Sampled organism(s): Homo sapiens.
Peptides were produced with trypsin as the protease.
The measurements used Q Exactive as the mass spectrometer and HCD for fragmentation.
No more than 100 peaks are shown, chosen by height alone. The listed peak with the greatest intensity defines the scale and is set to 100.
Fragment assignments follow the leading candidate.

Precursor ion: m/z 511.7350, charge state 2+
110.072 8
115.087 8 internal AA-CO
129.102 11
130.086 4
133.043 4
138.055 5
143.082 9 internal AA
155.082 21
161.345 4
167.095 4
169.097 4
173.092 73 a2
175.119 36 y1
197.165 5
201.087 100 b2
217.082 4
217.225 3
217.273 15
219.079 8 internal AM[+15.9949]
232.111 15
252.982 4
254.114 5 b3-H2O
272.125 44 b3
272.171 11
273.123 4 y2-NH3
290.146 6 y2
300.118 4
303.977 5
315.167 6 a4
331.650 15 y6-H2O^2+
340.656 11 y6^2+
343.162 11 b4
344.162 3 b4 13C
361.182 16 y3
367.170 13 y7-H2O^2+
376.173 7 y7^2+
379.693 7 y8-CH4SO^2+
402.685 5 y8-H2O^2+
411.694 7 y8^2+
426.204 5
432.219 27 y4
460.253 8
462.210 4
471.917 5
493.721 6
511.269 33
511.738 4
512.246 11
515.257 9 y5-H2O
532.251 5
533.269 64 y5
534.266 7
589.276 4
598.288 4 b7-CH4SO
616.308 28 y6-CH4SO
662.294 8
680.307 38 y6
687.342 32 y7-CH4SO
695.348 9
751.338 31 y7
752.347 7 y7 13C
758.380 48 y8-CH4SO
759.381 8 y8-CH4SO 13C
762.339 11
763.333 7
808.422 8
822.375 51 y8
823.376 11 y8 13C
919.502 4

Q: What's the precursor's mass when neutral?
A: That works out to 1021.455 Da: (m/z − 1.00728) × 2.

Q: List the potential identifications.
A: AEAAM[+15.9949]TAADR
Est. probability: 99%
Alternative assignments: n/a

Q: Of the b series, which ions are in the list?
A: b2, b3 and b4.

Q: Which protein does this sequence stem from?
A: Ubiquitin carboxyl-terminal hydrolase 30 (USP30, Q70CQ3), residues 6 to 15.

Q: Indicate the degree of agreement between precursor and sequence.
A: Calculated m/z 511.7322 implies an error of +5.5 ppm.